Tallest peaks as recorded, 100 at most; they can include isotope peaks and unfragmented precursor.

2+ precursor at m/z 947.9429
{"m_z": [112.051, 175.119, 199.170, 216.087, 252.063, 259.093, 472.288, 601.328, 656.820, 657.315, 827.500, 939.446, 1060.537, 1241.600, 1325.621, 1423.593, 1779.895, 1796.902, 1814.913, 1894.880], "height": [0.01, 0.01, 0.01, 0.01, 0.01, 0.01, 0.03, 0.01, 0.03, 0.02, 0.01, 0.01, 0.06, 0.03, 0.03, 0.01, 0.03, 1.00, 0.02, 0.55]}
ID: RIS[Phospho]EEEEDLIEPSIR (60%); or other (40%)
Measured neutral mass: 1893.871 Da
Annotation: 175.119 y_1 | 472.288 y_4 | 601.328 y_5 | 827.500 y_7 | 1423.593 b_11 | 656.820 y_11-NH3++ | 1325.621 b_11-H3PO4 | 939.446 precursor-NH3++ | 1894.880 precursor | 657.315 y_11-NH3++ isotope

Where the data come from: The sample was taken from Exaiptasia diaphana. Proteolytic enzyme: trypsin. Peaks come from MaxQuant's processed lists, in which most multiply charged fragments are given as 1+.